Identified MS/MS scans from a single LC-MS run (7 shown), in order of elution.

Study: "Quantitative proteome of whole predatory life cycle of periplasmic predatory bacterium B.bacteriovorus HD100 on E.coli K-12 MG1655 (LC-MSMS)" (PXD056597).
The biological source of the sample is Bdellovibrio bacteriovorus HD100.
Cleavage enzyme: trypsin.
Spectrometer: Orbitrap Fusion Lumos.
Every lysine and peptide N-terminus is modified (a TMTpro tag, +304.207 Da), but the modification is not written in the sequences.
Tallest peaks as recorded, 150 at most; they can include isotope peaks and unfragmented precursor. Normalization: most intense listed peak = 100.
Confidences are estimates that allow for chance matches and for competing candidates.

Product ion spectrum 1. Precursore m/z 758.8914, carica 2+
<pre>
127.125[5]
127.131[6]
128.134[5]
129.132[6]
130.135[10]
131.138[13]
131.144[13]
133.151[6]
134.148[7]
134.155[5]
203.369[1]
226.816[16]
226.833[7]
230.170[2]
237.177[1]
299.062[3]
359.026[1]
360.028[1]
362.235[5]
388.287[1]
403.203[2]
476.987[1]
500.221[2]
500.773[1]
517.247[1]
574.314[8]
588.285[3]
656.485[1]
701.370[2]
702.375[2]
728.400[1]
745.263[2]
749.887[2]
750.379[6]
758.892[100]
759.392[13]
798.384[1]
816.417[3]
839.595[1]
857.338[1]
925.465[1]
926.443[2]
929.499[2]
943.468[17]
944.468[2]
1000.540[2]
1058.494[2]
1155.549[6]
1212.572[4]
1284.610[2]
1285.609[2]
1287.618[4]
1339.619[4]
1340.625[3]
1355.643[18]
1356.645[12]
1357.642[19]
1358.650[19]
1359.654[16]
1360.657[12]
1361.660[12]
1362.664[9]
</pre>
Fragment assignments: 127.125 is tag reporter, 127.131 is tag reporter, 128.134 is tag reporter, 129.132 is tag reporter, 130.135 is tag reporter, 131.138 is tag reporter, 131.144 is tag reporter, 133.151 is tag reporter, 134.148 is tag reporter, 134.155 is tag reporter, 362.235 is b1, 403.203 is y4, 500.221 is y5-NH3, 517.247 is y5, 574.314 is b3, 588.285 is y6, 701.370 is y7, 749.887 is parent-H2O(2+), 750.379 is parent-NH3(2+), 758.892 is parent(2+), 759.392 is parent(2+) isotope, 798.384 is y8-NH3, 816.417 is b5, 926.443 is y9-NH3, 929.499 is b6, 943.468 is y9, 944.468 is y9 isotope, 1000.540 is b7, 1058.494 is y10, 1155.549 is y11
Matches:
1) GPDQNLANGGNR | 0.99

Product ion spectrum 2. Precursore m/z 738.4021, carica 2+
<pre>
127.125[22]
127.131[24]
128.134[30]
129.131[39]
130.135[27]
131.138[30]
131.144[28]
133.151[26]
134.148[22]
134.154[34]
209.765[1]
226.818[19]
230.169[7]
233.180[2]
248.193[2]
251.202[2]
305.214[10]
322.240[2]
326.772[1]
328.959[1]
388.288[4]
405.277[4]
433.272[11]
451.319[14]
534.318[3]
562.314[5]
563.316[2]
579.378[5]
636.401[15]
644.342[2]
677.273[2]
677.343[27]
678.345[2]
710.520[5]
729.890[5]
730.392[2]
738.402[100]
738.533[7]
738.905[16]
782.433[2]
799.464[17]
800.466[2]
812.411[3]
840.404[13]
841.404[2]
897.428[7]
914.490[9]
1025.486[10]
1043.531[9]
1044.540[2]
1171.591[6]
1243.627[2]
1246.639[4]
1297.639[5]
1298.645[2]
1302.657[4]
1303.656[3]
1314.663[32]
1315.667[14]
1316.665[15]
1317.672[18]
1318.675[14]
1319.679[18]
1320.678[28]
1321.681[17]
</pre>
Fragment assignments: 127.125 is tag reporter, 127.131 is tag reporter, 128.134 is tag reporter, 129.131 is tag reporter, 130.135 is tag reporter, 131.138 is tag reporter, 131.144 is tag reporter, 133.151 is tag reporter, 134.148 is tag reporter, 134.154 is tag reporter, 305.214 is cleaved tag, 405.277 is a1, 433.272 is b1, 451.319 is y1, 534.318 is a2, 562.314 is b2, 563.316 is b2 isotope, 579.378 is y2, 636.401 is y3, 677.343 is b3, 678.345 is b3 isotope, 729.890 is parent-NH3(2+), 730.392 is parent-NH3(2+) isotope, 738.402 is parent(2+), 738.905 is parent(2+) isotope, 782.433 is y4-NH3, 799.464 is y4, 800.466 is y4 isotope, 812.411 is a4, 840.404 is b4, 841.404 is b4 isotope, 897.428 is b5, 914.490 is y5, 1025.486 is b6, 1043.531 is y6, 1044.540 is y6 isotope
Matches:
1) QEDYGQK | 0.99

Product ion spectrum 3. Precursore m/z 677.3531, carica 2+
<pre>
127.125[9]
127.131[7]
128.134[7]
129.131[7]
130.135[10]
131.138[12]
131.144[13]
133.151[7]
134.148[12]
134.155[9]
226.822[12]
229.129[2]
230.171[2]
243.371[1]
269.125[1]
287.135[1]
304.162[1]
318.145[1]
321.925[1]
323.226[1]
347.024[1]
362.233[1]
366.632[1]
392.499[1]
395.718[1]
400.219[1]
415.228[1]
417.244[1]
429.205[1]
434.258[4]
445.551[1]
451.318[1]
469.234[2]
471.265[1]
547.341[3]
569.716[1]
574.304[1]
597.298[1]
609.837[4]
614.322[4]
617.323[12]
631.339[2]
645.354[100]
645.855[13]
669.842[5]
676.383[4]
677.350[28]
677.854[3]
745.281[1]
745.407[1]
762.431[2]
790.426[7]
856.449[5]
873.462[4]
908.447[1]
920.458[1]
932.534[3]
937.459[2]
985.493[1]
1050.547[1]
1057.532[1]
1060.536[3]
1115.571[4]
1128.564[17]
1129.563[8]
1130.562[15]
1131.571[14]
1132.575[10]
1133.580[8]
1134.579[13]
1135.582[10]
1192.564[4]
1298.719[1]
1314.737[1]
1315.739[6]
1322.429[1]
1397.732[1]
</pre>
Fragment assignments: 127.125 is tag reporter, 127.131 is tag reporter, 128.134 is tag reporter, 129.131 is tag reporter, 130.135 is tag reporter, 131.138 is tag reporter, 131.144 is tag reporter, 133.151 is tag reporter, 134.148 is tag reporter, 134.155 is tag reporter, 287.135 is y2-NH3, 304.162 is y2, 400.219 is y3-NH3, 417.244 is y3, 434.258 is b1, 547.341 is b2, 614.322 is y5-CH4SO, 645.354 is parent-CH4SO(2+), 645.855 is parent-CH4SO(2+) isotope, 677.350 is parent(2+), 677.854 is parent(2+) isotope, 762.431 is a4, 790.426 is b4, 856.449 is y7-CH4SO, 873.462 is b5-CH4SO, 920.458 is y7, 937.459 is b5, 1050.547 is b6
Matches:
1) ELENM[+15.9949]IER | 0.90

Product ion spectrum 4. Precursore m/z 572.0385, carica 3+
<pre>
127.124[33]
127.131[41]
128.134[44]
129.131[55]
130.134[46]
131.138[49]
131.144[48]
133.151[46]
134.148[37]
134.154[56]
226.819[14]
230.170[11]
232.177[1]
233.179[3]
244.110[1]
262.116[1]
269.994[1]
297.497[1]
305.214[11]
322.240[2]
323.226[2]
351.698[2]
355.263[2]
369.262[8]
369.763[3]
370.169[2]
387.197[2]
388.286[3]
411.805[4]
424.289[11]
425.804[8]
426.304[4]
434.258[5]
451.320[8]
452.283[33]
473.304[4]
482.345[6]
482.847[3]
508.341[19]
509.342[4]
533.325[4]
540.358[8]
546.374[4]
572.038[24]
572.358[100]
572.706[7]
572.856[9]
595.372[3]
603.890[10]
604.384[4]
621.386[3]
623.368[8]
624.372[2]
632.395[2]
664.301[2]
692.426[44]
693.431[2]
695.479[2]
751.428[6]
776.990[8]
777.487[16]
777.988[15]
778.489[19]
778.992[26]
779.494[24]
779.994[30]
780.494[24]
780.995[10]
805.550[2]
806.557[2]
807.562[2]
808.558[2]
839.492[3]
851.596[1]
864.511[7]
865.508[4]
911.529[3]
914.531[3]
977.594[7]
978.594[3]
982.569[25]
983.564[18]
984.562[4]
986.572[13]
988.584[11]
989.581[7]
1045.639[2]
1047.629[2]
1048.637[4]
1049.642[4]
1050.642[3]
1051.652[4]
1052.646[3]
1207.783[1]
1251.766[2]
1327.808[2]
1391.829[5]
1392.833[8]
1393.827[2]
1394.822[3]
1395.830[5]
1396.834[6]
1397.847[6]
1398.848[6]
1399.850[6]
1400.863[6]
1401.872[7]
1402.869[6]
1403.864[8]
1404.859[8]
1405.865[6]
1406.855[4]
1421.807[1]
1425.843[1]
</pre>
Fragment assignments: 127.124 is tag reporter, 127.131 is tag reporter, 128.134 is tag reporter, 129.131 is tag reporter, 130.134 is tag reporter, 131.138 is tag reporter, 131.144 is tag reporter, 133.151 is tag reporter, 134.148 is tag reporter, 134.154 is tag reporter, 305.214 is cleaved tag, 369.262 is b1(2+), 369.763 is b1(2+) isotope, 425.804 is b2(2+), 426.304 is b2(2+) isotope, 451.320 is y1, 482.345 is b3(2+), 482.847 is b3(2+) isotope, 508.341 is y2, 509.342 is y2 isotope, 546.374 is b4(2+), 572.038 is parent(3+), 595.372 is b5-NH3(2+), 603.890 is b5(2+), 623.368 is y3, 624.372 is y3 isotope, 632.395 is b6(2+), 751.428 is y4, 864.511 is y5, 865.508 is y5 isotope, 977.594 is y6, 978.594 is y6 isotope
Matches:
1) KILQDGK | 0.99

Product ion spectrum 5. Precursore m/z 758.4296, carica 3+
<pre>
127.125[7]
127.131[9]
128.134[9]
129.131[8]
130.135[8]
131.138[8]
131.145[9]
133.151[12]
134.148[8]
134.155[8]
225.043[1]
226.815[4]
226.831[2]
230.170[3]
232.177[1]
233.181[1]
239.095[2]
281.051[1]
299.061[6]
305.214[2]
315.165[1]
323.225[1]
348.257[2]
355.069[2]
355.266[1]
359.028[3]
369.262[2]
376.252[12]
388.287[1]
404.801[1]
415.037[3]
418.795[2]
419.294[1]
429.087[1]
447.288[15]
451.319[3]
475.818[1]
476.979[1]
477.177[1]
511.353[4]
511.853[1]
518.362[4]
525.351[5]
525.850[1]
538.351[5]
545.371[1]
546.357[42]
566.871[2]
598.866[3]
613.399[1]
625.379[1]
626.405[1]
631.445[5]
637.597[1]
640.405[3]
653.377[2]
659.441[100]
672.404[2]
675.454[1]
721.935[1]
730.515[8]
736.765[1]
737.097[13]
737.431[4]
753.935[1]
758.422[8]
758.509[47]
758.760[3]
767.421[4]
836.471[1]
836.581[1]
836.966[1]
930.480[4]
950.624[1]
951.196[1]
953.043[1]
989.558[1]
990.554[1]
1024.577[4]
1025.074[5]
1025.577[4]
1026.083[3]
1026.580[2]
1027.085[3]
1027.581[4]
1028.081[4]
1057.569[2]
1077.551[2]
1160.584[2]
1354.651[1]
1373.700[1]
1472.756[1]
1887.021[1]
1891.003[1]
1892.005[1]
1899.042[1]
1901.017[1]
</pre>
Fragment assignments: 127.125 is tag reporter, 127.131 is tag reporter, 128.134 is tag reporter, 129.131 is tag reporter, 130.135 is tag reporter, 131.138 is tag reporter, 131.145 is tag reporter, 133.151 is tag reporter, 134.148 is tag reporter, 134.155 is tag reporter, 305.214 is cleaved tag, 369.262 is b1(2+), 418.795 is b2(2+), 419.294 is b2(2+) isotope, 451.319 is y1, 475.818 is b4(2+), 525.351 is b5(2+), 525.850 is b5(2+) isotope, 538.351 is y2, 598.866 is b6(2+), 653.377 is y3, 672.404 is b7(2+), 737.097 is parent-CH4SO(3+), 737.431 is parent-CH4SO(3+) isotope, 753.935 is b8(2+), 767.421 is y4, 836.581 is b2, 930.480 is y5, 950.624 is b4, 1077.551 is y6, 1160.584 is y7-CH4SO, 1373.700 is y10-CH4SO
Matches:
1) KVGGVM[+15.9949]FYNDSK | 0.90

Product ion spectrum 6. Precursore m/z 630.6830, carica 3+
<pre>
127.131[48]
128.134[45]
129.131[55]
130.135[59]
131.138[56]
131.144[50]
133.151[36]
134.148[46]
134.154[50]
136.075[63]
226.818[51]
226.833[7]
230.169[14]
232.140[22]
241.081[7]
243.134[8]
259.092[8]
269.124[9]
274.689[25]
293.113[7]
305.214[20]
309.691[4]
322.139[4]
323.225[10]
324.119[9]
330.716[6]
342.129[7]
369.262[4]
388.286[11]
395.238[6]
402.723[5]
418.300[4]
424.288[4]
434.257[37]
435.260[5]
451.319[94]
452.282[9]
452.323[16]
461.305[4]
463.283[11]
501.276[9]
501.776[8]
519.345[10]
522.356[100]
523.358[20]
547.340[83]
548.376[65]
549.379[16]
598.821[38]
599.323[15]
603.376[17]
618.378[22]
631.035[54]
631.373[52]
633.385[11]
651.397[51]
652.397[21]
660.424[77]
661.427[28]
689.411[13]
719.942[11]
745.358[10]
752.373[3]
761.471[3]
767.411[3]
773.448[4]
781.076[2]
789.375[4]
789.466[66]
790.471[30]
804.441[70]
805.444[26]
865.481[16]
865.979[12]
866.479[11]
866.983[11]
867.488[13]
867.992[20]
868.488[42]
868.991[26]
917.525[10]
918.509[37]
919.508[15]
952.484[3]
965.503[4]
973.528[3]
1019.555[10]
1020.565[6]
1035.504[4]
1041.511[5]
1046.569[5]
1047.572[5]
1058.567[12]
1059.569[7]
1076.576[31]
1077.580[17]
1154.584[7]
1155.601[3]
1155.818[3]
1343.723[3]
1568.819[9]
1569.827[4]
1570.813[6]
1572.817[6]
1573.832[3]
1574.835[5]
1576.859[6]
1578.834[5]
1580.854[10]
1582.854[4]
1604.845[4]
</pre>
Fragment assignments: 127.131 is tag reporter, 128.134 is tag reporter, 129.131 is tag reporter, 130.135 is tag reporter, 131.138 is tag reporter, 131.144 is tag reporter, 133.151 is tag reporter, 134.148 is tag reporter, 134.154 is tag reporter, 136.075 is immonium Y, 241.081 is int(EE-H2O), 243.134 is int(LE), 259.092 is int(EE), 293.113 is int(YE), 305.214 is cleaved tag, 322.139 is int(TGY), 434.257 is b1, 435.260 is b1 isotope, 451.319 is y1, 452.323 is y1 isotope, 519.345 is a2, 522.356 is y2, 523.358 is y2 isotope, 547.340 is b2, 633.385 is y3-H2O, 651.397 is y3, 652.397 is y3 isotope, 660.424 is b3, 661.427 is b3 isotope, 761.471 is a4, 789.466 is b4, 790.471 is b4 isotope, 918.509 is b5, 919.508 is b5 isotope, 1019.555 is b6, 1020.565 is b6 isotope, 1058.567 is b7-H2O, 1059.569 is b7-H2O isotope, 1076.576 is b7, 1077.580 is b7 isotope
Matches:
1) ELLEETGYEAK | 0.99

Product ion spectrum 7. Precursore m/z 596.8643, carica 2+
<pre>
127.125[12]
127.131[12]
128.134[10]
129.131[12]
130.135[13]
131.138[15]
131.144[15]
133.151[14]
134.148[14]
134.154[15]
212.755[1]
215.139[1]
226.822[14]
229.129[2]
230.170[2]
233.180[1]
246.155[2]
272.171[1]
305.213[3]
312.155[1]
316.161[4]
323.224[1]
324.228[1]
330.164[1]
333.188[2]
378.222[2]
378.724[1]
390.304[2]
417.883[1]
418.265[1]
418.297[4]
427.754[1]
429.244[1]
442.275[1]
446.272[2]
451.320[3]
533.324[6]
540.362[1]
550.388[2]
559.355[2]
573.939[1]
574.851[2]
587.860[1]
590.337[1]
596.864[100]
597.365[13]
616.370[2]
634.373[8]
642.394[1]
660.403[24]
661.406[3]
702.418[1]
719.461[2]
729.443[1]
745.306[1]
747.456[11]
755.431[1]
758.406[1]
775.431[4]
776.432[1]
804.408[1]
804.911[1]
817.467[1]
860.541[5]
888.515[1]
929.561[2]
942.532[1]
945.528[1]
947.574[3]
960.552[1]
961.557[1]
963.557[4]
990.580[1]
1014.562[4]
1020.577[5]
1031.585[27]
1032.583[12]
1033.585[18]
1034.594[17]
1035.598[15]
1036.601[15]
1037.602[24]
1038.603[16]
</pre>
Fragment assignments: 127.125 is tag reporter, 127.131 is tag reporter, 128.134 is tag reporter, 129.131 is tag reporter, 130.135 is tag reporter, 131.138 is tag reporter, 131.144 is tag reporter, 133.151 is tag reporter, 134.148 is tag reporter, 134.154 is tag reporter, 215.139 is int(TL), 229.129 is y2-NH3, 246.155 is y2, 305.213 is cleaved tag, 312.155 is int(DTL-H2O), 316.161 is y3-NH3, 330.164 is int(DTL), 333.188 is y3, 390.304 is a1, 418.297 is b1, 429.244 is y4-NH3, 446.272 is y4, 533.324 is b2, 559.355 is y5, 587.860 is parent-H2O(2+), 596.864 is parent(2+), 597.365 is parent(2+) isotope, 634.373 is b3, 642.394 is y6-H2O, 660.403 is y6, 661.406 is y6 isotope, 719.461 is a4, 729.443 is b4-H2O, 747.456 is b4, 758.406 is y7-NH3, 775.431 is y7, 776.432 is y7 isotope, 860.541 is b5, 929.561 is b6-H2O, 947.574 is b6
Matches:
1) LDTLLSAR | 0.99